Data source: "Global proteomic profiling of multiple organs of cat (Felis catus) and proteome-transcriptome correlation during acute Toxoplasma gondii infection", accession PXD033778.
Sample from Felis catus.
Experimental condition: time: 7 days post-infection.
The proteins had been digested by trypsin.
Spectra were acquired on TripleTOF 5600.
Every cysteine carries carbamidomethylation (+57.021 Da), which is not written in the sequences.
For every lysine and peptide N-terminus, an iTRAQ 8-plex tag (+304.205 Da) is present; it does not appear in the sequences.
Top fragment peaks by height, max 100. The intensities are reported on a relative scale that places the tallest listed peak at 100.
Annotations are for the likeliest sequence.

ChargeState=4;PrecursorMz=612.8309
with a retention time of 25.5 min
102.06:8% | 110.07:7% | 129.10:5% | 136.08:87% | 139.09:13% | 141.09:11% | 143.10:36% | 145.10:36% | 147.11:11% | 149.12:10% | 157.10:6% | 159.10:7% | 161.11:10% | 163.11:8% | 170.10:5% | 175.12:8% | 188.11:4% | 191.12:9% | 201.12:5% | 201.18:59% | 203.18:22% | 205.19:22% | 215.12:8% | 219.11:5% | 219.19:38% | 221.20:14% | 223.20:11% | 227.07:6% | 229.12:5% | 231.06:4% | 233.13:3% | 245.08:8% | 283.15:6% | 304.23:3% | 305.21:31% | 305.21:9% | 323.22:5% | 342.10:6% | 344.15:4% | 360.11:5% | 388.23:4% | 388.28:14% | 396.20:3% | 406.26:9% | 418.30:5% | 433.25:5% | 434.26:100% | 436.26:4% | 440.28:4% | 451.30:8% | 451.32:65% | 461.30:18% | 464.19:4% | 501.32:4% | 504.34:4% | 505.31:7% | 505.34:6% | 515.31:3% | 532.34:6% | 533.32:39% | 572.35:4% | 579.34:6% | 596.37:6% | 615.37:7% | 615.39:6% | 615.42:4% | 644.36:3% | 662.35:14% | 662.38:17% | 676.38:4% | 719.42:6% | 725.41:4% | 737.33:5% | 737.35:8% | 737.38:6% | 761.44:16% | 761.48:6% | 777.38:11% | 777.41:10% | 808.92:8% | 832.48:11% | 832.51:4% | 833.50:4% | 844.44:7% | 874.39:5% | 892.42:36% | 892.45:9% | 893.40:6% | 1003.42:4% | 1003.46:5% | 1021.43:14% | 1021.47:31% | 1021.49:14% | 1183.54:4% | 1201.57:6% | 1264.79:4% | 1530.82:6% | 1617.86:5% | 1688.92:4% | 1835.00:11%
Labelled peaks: 451.32 -> y(1) +K | 761.44 -> y(3) +FY | 832.48 -> y(4) +A | 1264.79 -> y(5) +K | 434.26 -> b(1) +E | 533.32 -> b(2) +V | 662.38 -> b(3) +E | 777.41 -> b(4) +D | 892.42 -> b(5) +D | 1021.47 -> b(6) +E | 808.92 -> b(8)(2+) +YK | 844.44 -> b(9)(2+) +A | 596.37 -> y(2)-H2O | 515.31 -> b(2)-H2O | 644.36 -> b(3)-H2O | 874.39 -> b(5)-H2O | 1003.46 -> b(6)-H2O | 406.26 -> a(1) | 342.10 -> EDD-H2O internal | 344.15 -> VED internal | 360.11 -> EDD internal | 725.41 -> EYK internal | 102.06 -> Imm-E | 136.08 -> Imm-Y | 305.21 -> tag ion
Matches:
1. EVEDDEYKAFYK [0.99]
Mods: only the fixed ones; Formula: C91[13C]21H170N23[15N]3O34; Monoisotopic mass: 2447.2988 Da; Precursor error: -1.8 ppm; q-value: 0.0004; Taxon: Felis catus; Precursor neutral mass: 2447.294 Da